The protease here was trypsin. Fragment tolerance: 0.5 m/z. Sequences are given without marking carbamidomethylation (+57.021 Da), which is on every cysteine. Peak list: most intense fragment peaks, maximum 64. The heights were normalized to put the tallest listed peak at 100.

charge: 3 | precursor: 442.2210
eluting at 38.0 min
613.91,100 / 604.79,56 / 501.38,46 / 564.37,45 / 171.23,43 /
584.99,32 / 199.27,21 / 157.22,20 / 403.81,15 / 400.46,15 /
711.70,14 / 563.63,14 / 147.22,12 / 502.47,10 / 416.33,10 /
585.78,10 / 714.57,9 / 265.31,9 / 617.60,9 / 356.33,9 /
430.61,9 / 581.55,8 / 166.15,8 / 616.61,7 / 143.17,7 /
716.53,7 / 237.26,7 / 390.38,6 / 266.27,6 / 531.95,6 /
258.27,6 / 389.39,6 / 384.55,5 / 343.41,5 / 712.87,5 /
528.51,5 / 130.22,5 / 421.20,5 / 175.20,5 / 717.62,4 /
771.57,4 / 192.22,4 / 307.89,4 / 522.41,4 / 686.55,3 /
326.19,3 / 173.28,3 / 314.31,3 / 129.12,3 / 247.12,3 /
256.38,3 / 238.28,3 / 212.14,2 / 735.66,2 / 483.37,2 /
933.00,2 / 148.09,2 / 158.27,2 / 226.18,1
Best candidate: LEAENGPTPSPGR
Assignment confidence: toss-up, 50%
Also possible: ANHLGDTDGTPVK, long shot, 15%
Another sequence also explains some of the peaks.
Precursor neutral mass: 1323.641 Da
Peak labels (top candidate):
y1-H2O	157.22
y1	175.20
b3	314.31
y7 2+ or b7 2+	356.33
y4	416.33
y7 or b7	711.70